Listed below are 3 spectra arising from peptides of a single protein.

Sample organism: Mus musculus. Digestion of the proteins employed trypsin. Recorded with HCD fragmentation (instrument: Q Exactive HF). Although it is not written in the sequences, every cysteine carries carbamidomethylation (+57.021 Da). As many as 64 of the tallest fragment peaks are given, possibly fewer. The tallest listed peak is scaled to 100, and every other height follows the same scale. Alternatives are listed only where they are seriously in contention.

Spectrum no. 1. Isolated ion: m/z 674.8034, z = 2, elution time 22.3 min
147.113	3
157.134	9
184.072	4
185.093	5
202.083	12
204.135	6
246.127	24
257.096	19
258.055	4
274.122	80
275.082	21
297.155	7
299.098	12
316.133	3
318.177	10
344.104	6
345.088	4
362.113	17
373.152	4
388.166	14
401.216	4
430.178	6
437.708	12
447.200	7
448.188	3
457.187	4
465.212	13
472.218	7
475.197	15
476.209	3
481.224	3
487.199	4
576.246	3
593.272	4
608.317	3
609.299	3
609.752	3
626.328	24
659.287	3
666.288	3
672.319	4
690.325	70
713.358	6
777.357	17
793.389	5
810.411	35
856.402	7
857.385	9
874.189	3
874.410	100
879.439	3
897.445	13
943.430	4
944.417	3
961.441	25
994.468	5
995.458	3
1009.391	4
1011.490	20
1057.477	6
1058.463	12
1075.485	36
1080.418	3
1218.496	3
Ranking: {"LCNSPSPQM(+15.99)NGK": "99%"}
Assignments: y1 = 147.113, int(NS-18) = 184.072, int(SP) = 185.093, int(NS) = 202.083, y2 = 204.135, a2 = 246.127, b2 = 274.122, int(CN) = 275.082, y3 = 318.177, int(CNS-18) = 344.104, int(CNS) = 362.113, int(PQM(+15.99)) = 373.152, b3 = 388.166, y4-64 = 401.216, y8^2+ = 437.708, y4-18 = 447.200, y4-17 = 448.188, b4-18 = 457.187, y4 = 465.212, y9-18^2+ = 472.218, b4 = 475.197, y9^2+ = 481.224, int(PQM(+15.99)N) = 487.199, y5-17 = 576.246, y5 = 593.272, y11-17^2+ = 609.752, y6-64 = 626.328, b6 = 659.287, precursor-17^2+ = 666.288, y6 = 690.325, y7-64 = 713.358, y7 = 777.357, y8-64 = 810.411, y8-18 = 856.402, y8-17 = 857.385, y8 = 874.410, y9-64 = 897.445, y9-18 = 943.430, y9-17 = 944.417, y9 = 961.441, y10-64 = 1011.490, y10-18 = 1057.477, y10-17 = 1058.463, y10 = 1075.485, y11-17 = 1218.496

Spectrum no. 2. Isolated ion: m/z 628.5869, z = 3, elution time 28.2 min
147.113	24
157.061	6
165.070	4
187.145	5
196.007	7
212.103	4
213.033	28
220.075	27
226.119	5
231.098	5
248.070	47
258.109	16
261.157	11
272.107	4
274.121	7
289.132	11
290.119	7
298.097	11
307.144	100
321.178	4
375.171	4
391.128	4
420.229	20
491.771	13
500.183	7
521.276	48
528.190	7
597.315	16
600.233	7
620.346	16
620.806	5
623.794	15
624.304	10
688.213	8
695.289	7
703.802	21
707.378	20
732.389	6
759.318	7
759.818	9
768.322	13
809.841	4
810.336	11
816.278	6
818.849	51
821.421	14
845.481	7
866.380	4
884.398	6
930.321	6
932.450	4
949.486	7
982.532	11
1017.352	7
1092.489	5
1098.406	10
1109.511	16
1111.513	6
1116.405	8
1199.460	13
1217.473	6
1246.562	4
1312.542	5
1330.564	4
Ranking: {"SCTECHCQNSVTICK": "99%"}
Assignments: y1 = 147.113, a2 = 220.075, int(TE) = 231.098, b2 = 248.070, int(IC) = 274.121, y2-18 = 289.132, y2-17 = 290.119, int(CH) = 298.097, y2 = 307.144, int(TIC) = 375.171, int(CTE) = 391.128, y3 = 420.229, y4 = 521.276, int(TECH) = 528.190, y5 = 620.346, y10^2+ = 623.794, y11-17^2+ = 695.289, y11^2+ = 703.802, y6 = 707.378, y12-18^2+ = 759.318, y12-17^2+ = 759.818, y12^2+ = 768.322, y13-18^2+ = 809.841, y13-17^2+ = 810.336, y13^2+ = 818.849, y7 = 821.421, y8-17 = 932.450, y8 = 949.486, y9-17 = 1092.489, y9 = 1109.511, y10 = 1246.562

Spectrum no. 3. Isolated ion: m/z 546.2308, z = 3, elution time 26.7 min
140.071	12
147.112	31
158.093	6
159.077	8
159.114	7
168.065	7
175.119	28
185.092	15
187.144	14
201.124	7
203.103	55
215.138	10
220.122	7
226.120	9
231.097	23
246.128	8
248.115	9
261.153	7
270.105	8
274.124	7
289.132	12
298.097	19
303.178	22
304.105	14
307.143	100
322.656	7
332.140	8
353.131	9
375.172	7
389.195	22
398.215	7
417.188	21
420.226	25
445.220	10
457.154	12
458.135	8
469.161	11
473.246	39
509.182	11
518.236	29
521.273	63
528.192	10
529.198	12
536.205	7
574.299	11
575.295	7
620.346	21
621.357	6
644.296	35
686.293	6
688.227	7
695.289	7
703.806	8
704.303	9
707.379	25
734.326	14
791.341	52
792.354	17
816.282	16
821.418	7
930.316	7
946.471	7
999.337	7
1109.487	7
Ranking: {"TECHCQNSVTICK": "90%"}
Assignments: y1 = 147.112, int(TI-28) = 187.144, int(VT) = 201.124, a2 = 203.103, int(TI) = 215.138, b2 = 231.097, int(IC-28) = 246.128, int(IC) = 274.124, y2-18 = 289.132, int(CH) = 298.097, y2 = 307.143, int(TIC) = 375.172, y3 = 420.226, b7-17^2+ = 457.154, b8^2+ = 509.182, y4 = 521.273, b4 = 528.192, y5 = 620.346, b5 = 688.227, y11-17^2+ = 695.289, y11^2+ = 703.806, y11^2+ isotope = 704.303, y6 = 707.379, b6 = 816.282, y7 = 821.418, b7 = 930.316, b8-18 = 999.337, y9 = 1109.487

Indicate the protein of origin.
Thrombospondin-1 (Thbs1, P35441).

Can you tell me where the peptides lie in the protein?
SCTECHCQNSVTICK (335-349), TECHCQNSVTICK (337-349), LCNSPSPQMNGK (461-472).

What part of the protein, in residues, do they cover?
They account for 27 of the protein's 1170 residues (2%).